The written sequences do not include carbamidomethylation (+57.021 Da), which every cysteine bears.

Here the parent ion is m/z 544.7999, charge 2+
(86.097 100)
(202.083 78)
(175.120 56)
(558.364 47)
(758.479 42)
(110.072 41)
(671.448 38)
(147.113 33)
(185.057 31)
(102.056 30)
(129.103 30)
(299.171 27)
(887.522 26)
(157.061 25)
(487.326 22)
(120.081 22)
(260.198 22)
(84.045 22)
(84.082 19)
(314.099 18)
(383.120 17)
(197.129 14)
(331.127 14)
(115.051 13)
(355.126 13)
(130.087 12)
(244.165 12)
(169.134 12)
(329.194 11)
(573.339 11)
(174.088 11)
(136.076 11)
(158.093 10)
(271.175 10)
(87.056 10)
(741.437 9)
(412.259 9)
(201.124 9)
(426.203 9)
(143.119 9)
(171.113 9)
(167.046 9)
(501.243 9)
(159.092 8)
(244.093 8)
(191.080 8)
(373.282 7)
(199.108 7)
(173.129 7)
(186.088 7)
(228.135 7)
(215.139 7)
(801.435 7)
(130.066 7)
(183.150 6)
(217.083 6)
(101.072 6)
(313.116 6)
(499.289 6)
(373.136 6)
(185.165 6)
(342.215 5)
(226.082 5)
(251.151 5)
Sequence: SNESLANLLK, probability 99%
Chemical formula: C46H81N13O17; Mass error: -1.9 ppm; Share of listed intensity explained: 65%; Backbone bonds with an ion: 8 of 9; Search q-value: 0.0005; Protein: Acetyl-coenzyme A synthetase (acsA2, A0ABY3Z215); Order taken from the database: S1-N2
Marked peaks: [(86.097, "L/I immonium"), (202.083, "b_2"), (558.364, "y_5"), (758.479, "y_7"), (671.448, "y_6"), (147.113, "y_1"), (185.057, "b_2-NH3"), (102.056, "E immonium"), (129.103, "y_1-H2O"), (299.171, "LAN internal"), (887.522, "y_8"), (487.326, "y_4"), (260.198, "y_2"), (84.045, "E-H2O immonium"), (84.082, "K-NH3 immonium"), (314.099, "b_3-NH3"), (331.127, "b_3"), (130.087, "y_1-NH3"), (174.088, "a_2"), (158.093, "AN-CO internal"), (271.175, "y_5-NH3 2+"), (87.056, "N immonium"), (412.259, "LANL internal"), (201.124, "SL internal"), (244.093, "NE internal"), (373.282, "y_3"), (173.129, "SL-CO internal"), (186.088, "AN internal"), (228.135, "NL internal"), (217.083, "ES internal"), (313.116, "b_3-H2O"), (226.082, "NE-H2O internal")]

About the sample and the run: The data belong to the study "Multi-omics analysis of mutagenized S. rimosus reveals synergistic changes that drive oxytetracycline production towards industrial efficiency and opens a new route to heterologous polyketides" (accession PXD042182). Sample source (organism): Streptomyces rimosus subsp. rimosus. The proteins underwent trypsin digestion. Recorded on Q Exactive HF. Peaks come from MaxQuant's processed lists, in which most multiply charged fragments are given as 1+.